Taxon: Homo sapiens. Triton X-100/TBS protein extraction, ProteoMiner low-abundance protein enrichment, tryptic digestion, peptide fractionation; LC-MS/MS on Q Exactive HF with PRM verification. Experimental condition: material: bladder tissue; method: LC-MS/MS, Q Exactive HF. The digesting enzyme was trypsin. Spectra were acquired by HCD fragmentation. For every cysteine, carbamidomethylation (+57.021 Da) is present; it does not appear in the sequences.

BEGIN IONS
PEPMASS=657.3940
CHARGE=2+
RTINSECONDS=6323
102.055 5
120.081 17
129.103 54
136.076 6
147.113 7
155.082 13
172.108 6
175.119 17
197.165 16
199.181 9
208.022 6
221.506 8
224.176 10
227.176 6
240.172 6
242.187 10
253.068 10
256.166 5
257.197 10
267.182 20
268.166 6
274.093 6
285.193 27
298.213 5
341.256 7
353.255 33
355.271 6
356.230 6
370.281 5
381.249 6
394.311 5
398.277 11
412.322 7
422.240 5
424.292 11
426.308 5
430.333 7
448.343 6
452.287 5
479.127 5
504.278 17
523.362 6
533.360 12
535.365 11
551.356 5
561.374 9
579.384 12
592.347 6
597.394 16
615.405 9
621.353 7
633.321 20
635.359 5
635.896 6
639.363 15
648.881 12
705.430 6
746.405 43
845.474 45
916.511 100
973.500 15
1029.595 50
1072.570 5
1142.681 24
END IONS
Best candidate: [+43.0058]-KLIAVLESIER - almost certain, 99%
Mods: carbamylation on the N-terminus
Precursor error: +1.5 ppm
From protein: E3 ubiquitin-protein ligase HECTD1 (HECTD1, Q9ULT8)
Position in protein: 967-977
Protein's organism: Homo sapiens
Peak labels: 175.119 y1 | 504.278 y4 | 633.321 y5 | 746.405 y6 | 845.474 y7 | 916.511 y8 | 1029.595 y9 | 1142.681 y10 | 172.108 b1 | 285.193 b2 | 398.277 b3 | 267.182 b2-H2O | 268.166 b2-NH3 | 381.249 b3-NH3 | 452.287 b4-NH3 | 551.356 b5-NH3 | 257.197 a2 | 370.281 a3 | 648.881 parent-NH3 2+ | 199.181 LI-CO internal | 227.176 LI internal | 298.213 LIA internal | 102.055 imm(E)